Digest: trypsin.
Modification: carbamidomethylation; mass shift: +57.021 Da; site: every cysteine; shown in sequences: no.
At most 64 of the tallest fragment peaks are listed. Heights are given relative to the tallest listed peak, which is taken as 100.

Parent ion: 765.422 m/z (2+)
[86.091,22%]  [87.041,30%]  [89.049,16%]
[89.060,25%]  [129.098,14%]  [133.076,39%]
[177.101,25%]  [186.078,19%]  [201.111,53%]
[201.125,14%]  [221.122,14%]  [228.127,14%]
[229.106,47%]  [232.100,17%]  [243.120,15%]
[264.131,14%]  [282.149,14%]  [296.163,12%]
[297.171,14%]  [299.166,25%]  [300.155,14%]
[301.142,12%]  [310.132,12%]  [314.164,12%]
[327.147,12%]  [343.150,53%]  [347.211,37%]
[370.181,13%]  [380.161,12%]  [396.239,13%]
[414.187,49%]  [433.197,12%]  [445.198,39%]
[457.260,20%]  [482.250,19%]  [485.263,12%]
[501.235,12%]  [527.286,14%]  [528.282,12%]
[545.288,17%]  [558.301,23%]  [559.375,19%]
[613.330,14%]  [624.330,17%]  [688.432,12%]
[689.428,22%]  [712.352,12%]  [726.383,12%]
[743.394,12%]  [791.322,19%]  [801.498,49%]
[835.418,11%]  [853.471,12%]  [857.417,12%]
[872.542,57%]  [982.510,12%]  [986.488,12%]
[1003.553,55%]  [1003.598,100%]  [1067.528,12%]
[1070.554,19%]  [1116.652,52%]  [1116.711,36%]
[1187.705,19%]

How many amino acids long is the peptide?
14 residues.

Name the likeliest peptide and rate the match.
1. DLNALMALELVSLK | 0.99

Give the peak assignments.
| m/z | ion |
|---|---|
| 559.375 | y5 |
| 688.432 | y6 |
| 801.498 | y7 |
| 872.542 | y8 |
| 1003.598 | y9 |
| 1116.652 | y10 |
| 1187.705 | y11 |
| 527.286 | b5 |
| 1067.528 | b10-NH3 |
| 201.125 | a2 |

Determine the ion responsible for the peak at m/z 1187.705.
Ion: y11. m/z: 1187.705. Corresponds to the last 11 residues (ALMALELVSLK), charge 1+.